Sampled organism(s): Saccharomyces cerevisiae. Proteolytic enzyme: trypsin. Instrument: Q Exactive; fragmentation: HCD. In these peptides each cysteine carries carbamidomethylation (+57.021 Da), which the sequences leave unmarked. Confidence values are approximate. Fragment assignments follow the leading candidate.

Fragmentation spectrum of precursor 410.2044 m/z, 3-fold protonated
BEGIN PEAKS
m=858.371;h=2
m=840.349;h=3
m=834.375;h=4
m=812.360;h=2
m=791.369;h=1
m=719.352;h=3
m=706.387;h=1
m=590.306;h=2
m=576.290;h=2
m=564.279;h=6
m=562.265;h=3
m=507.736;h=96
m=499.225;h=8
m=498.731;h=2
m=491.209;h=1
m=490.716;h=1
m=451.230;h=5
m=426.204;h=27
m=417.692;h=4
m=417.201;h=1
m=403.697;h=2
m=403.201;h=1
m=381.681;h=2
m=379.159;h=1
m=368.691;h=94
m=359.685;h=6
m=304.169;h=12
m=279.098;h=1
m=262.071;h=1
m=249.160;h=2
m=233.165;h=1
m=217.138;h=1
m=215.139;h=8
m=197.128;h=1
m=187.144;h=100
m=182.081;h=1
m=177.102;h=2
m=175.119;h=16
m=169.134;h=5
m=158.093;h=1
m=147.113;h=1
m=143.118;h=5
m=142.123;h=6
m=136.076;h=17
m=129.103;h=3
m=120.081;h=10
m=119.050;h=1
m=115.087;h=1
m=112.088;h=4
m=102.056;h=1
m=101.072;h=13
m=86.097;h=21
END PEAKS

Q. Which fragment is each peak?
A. y1 175.119 | y3 451.230 | y4++ 304.169 | y5++ 368.691 | y6++ 426.204 | y7++ 507.736 | y8++ 564.279 | b2 215.139 | y1-NH3 158.093 | y4-NH3 590.306 | y5-NH3 719.352 | y5-H2O++ 359.685 | y6-NH3 834.375 | y6-H2O++ 417.201 | y6-NH3++ 417.692 | y7-H2O++ 498.731 | y7-NH3++ 499.225 | b2-H2O 197.128 | a2 187.144 | internal-YN[Deamidated] 279.098 | internal-ERFE 562.265 | Imm-L/I 86.097 | Imm-E 102.056 | Imm-R-NH3 112.088 | Imm-F 120.081 | Imm-Y 136.076

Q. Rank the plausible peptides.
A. TIYN[Deamidated]ERFER
Chance of being right: 99%
Next best: none in contention